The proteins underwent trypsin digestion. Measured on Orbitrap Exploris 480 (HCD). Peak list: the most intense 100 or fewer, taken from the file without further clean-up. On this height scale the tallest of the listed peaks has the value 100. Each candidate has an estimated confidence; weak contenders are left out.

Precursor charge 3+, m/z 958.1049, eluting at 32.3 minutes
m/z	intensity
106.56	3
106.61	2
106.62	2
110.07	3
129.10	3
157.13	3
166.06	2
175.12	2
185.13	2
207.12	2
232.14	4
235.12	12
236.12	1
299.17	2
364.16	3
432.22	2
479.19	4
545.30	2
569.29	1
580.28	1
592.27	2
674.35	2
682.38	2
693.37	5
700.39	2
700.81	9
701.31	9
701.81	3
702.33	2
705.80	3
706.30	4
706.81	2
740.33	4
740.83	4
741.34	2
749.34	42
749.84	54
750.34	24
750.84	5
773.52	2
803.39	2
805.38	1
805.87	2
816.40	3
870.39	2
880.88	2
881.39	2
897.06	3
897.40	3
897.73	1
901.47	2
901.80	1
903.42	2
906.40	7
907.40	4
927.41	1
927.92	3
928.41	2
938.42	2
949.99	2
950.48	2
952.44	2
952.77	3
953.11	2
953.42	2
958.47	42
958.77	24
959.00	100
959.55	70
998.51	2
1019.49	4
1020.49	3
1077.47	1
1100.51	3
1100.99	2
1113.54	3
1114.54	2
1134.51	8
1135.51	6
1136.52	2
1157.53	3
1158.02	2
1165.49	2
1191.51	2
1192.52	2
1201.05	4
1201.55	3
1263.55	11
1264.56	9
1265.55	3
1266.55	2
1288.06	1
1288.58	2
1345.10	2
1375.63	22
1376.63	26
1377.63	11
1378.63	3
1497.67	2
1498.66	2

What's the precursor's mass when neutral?
By the relation M = (m/z − 1.00728) × 3, M is 2871.293 Da.

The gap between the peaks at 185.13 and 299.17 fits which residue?
Subtraction gives 114.04, which matches the residue mass of asparagine (N) (114.04).

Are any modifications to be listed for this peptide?
Yes, namely propionamide on C4.

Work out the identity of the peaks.
175.12: y1, 232.14: y2, 432.22: y4, 545.30: y5, 674.35: y6, 803.39: y7, 906.40: y8, 1019.49: y9, 1134.51: y10, 1263.55: y11, 700.81: y12^2, 1497.67: y13, 749.34: y13^2, 185.13: b2, 299.17: b3, 998.51: b10, 1113.54: b11, 1375.63: b13, 805.38: b15^2, 927.41: b17^2, 740.33: y13-H2O^2, 157.13: a2, 207.12: int. PH-CO, 235.12: int. PH, 364.16: int. PHE, 479.19: int. DPHE, 592.27: int. PHEDI, 110.07: imm H, 236.12: int. PH M+1, 701.31: y12^2 M+1, 701.81: y12^2 M+2, 740.83: y13-H2O^2 M+1, 741.34: y13-H2O^2 M+2, 749.84: y13^2 M+1, 750.34: y13^2 M+2, 750.84: y13^2 M+3, 907.40: y8 M+1, 927.92: b17^2 M+1, 928.41: b17^2 M+2, 1020.49: y9 M+1, 1114.54: b11 M+1, 1135.51: y10 M+1, 1136.52: y10 M+2, 1264.56: y11 M+1, 1265.55: y11 M+2, 1266.55: y11 M+3, 1376.63: b13 M+1, 1377.63: b13 M+2, 1378.63: b13 M+3

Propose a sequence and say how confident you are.
ALNC[Propionamide]SGGPKVDFDPHEDICEEIAEGR
Estimated confidence: 90%